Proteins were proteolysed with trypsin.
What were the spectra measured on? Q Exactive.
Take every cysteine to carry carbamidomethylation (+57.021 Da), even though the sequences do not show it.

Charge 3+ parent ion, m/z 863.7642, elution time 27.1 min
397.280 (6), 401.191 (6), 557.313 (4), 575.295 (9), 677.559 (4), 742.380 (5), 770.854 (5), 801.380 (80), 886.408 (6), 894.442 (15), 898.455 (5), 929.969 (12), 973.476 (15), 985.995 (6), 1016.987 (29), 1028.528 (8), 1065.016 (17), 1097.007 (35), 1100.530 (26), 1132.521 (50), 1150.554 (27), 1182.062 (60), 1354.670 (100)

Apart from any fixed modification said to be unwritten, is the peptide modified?
Yes. To report: oxidation on M11.

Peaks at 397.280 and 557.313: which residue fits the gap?
They sit 160.033 apart, and that matches cysteine (C) with carbamidomethylation (residue mass 160.031).

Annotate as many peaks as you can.
- y(5)+, 575.295
- y(7)+ +PE, 801.380
- y(7)++, 401.191
- y(9)+ +NL, 1028.528
- y(12)+ +PTQ, 1354.670
- y(16)++, 894.442
- y(17)++ +A, 929.969
- y(18)++ +S, 973.476
- y(19)++ +S, 1016.987
- y(20)++ +C, 1097.007
- y(21)++ +A, 1132.521
- y(22)++ +V, 1182.062
- b(4)+, 397.280
- b(5)+ +C, 557.313
- b(21)++, 1100.530

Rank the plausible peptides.
  IIVACSSAGTM(ox)KPTQNLPEGQQSR (prob. 99%)

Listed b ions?
b4, b5 and b21.

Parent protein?
Rhodanese-like domain-containing protein 14, chloroplastic (At4g27700, Q94A65), residues 162 to 185.

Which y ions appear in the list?
y5, y7, y9, y12, y16, y17, y18, y19, y20, y21 and y22.

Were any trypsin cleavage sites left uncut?
No missed sites.